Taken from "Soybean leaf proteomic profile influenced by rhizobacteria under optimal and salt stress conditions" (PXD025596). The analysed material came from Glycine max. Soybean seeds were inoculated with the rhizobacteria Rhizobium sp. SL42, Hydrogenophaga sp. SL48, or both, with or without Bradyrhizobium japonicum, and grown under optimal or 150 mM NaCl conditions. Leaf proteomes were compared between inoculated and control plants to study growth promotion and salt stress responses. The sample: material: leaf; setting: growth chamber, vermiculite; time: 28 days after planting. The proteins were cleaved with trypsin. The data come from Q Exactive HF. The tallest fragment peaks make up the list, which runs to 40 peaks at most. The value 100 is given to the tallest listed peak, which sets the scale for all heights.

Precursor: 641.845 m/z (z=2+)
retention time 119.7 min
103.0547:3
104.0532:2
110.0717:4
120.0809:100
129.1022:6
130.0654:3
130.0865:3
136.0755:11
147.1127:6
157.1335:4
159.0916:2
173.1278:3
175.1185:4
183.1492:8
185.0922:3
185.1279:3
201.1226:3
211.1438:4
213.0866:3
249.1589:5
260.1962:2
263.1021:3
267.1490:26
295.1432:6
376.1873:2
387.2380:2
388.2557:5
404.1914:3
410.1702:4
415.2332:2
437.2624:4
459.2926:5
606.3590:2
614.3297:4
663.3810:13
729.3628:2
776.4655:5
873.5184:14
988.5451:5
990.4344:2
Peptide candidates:
- FFDPLGFAGAIK	confident, 99%
PTMs: none | Elemental formula: C64H91N13O15 | Monoisotopic mass: 1281.6758 Da | Intensity explained: 81% | Measured neutral mass: 1281.675 Da | Stretches of unproven order: G9-A10
Peak assignments: 147.11 -> y1; 260.20 -> y2; 388.26 -> y4; 459.29 -> y5; 606.36 -> y6; 663.38 -> y7; 776.47 -> y8; 873.52 -> y9; 437.26 -> y9^2; 988.55 -> y10; 295.14 -> b2; 410.17 -> b3; 129.10 -> y1-H2O; 130.09 -> y1-NH3; 267.15 -> a2; 157.13 -> internal-AI-CO; 183.15 -> internal-PL-CO; 185.09 -> internal-DP-CO; 185.13 -> internal-AI; 211.14 -> internal-PL; 213.09 -> internal-DP; 263.10 -> internal-FD; 415.23 -> internal-PLGF; 120.08 -> imm(F)